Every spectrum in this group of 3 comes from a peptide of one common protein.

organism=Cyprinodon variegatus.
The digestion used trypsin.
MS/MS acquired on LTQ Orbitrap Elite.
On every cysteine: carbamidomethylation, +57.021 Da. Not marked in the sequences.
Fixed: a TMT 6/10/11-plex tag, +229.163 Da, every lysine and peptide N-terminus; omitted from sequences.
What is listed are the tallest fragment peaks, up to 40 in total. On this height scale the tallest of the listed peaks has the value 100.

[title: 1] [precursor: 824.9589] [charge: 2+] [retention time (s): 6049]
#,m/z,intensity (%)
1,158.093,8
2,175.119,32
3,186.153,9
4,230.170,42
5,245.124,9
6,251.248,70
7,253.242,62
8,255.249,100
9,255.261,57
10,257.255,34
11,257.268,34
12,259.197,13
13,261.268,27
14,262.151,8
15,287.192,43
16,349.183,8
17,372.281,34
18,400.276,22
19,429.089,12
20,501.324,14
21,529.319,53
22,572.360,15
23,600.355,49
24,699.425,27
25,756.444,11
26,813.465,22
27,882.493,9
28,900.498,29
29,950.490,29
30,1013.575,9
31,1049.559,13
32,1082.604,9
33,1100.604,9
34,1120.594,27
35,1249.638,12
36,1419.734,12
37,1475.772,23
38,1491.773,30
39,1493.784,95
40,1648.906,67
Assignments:
| m/z | ion |
|---|---|
| 175.12 | y1 |
| 262.15 | y2 |
| 349.18 | y3 |
| 950.49 | y10 |
| 1049.56 | y11 |
| 1120.59 | y12 |
| 1249.64 | y13 |
| 287.19 | b1 |
| 400.28 | b2 |
| 529.32 | b3 |
| 600.36 | b4 |
| 699.43 | b5 |
| 756.44 | b6 |
| 813.47 | b7 |
| 900.50 | b8 |
| 1013.58 | b9 |
| 158.09 | y1-NH3 |
| 245.12 | y2-NH3 |
| 882.49 | b8-H2O |
| 1082.60 | b10-H2O |
| 259.20 | a1 |
| 372.28 | a2 |
| 501.32 | a3 |
| 572.36 | a4 |
| 1648.91 | parent |
| 230.17 | intact tag |
Top hit: GIEAVGGSLSVTSSR
Confidence in the match: secure, 99%
Not ruled out: none found

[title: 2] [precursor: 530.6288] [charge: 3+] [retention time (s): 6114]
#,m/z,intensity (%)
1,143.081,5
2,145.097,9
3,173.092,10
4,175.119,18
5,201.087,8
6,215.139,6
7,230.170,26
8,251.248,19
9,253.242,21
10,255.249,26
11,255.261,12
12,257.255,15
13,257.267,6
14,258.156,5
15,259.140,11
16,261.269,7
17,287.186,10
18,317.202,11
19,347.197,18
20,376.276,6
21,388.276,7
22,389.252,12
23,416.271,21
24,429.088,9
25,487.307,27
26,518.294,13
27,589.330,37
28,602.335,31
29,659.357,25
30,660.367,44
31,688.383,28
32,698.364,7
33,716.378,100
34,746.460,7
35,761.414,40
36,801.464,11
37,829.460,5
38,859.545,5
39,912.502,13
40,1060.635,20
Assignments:
| m/z | ion |
|---|---|
| 175.12 | y1 |
| 389.25 | y3 |
| 518.29 | y4 |
| 589.33 | y5 |
| 660.37 | y6 |
| 761.41 | y7 |
| 317.20 | b1 |
| 416.27 | b2 |
| 487.31 | b3 |
| 602.34 | b4 |
| 659.36 | b5 |
| 716.38 | b6 |
| 829.46 | b7 |
| 258.16 | y2-H2O |
| 259.14 | y2-NH3 |
| 698.36 | b6-H2O |
| 912.50 | b8-H2O |
| 388.28 | a2 |
| 688.38 | a6 |
| 801.46 | a7 |
| 143.08 | int AA |
| 145.10 | int TA-CO |
| 173.09 | int TA |
| 201.09 | int AE |
| 215.14 | int IT |
| 230.17 | intact tag |
Top hit: SVADGGITAAELTR
Confidence in the match: secure, 99%
Not ruled out: none found

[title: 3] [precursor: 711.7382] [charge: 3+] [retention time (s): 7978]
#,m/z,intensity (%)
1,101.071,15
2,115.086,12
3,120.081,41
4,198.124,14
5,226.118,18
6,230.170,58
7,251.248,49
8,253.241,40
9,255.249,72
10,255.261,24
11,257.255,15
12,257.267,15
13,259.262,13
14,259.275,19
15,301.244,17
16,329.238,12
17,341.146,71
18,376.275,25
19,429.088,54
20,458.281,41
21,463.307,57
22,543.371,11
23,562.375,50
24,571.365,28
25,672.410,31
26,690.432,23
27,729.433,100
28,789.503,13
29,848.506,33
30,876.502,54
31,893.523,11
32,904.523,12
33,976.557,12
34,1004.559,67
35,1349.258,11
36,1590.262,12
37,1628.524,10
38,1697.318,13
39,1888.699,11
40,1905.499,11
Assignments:
| m/z | ion |
|---|---|
| 376.28 | y1 |
| 463.31 | y2 |
| 562.38 | y3 |
| 690.43 | y4 |
| 789.50 | y5 |
| 904.52 | y6 |
| 329.24 | b1 |
| 458.28 | b2 |
| 571.37 | b3 |
| 672.41 | b4 |
| 729.43 | b5 |
| 876.50 | b6 |
| 1004.56 | b7 |
| 301.24 | a1 |
| 543.37 | a3 |
| 848.51 | a6 |
| 198.12 | int QP-CO |
| 226.12 | int QP |
| 341.15 | int PQD |
| 101.07 | imm. Q |
| 120.08 | imm. F |
| 230.17 | intact tag |
Top hit: VELTGFQPQDVQVSK
Confidence in the match: secure, 99%
Not ruled out: none found

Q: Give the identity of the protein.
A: Ubiquinol-cytochrome c reductase core protein 2b (A0A3Q2DA38).

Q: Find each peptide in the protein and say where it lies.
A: VELTGFQPQDVQVSK (23-37), GIEAVGGSLSVTSSR (97-111), SVADGGITAAELTR (355-368).

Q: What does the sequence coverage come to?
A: 10%, that is 44 of 448 residues.